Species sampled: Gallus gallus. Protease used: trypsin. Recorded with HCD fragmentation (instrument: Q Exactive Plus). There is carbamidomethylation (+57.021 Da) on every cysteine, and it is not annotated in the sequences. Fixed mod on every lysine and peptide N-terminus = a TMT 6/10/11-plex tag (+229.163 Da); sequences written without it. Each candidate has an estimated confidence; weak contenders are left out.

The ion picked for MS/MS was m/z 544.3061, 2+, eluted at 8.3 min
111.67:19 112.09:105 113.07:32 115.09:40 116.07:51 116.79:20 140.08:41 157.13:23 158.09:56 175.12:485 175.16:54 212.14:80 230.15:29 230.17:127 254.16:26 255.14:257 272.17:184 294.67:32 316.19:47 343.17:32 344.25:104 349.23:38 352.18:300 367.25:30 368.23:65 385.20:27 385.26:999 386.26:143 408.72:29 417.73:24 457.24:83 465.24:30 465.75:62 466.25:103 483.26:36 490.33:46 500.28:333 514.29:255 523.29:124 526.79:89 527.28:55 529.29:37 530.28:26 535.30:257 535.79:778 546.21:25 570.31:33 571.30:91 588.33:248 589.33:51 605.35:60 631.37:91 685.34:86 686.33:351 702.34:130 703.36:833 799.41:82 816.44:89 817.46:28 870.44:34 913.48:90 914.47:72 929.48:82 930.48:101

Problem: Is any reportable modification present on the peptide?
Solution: None.

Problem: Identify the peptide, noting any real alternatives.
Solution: RSDDLPR (99%)

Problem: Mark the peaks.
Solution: {"175.12": "y1+", "272.17": "y2+", "385.26": "y3+", "500.28": "y4+", "702.34": "y6+", "588.33": "b3+", "703.36": "b4+", "352.18": "b4++", "816.44": "b5+", "408.72": "b5++", "158.09": "y1-NH3+", "254.16": "y2-H2O+", "255.14": "y2-NH3+", "367.25": "y3-H2O+", "368.23": "y3-NH3+", "483.26": "y4-NH3+", "570.31": "b3-H2O+", "571.30": "b3-NH3+", "685.34": "b4-H2O+", "686.33": "b4-NH3+", "343.17": "b4-H2O++", "799.41": "b5-NH3+", "535.30": "parent-H2O++", "535.79": "parent-NH3++", "112.09": "imm. R-NH3", "230.17": "intact tag"}

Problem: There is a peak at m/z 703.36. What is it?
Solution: The annotation at m/z 703.36 is b4+, which stands for the first 4 residues (RSDD), charge 1+.

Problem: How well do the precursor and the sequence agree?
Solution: The computed m/z is 544.3065; the error is therefore -0.7 ppm.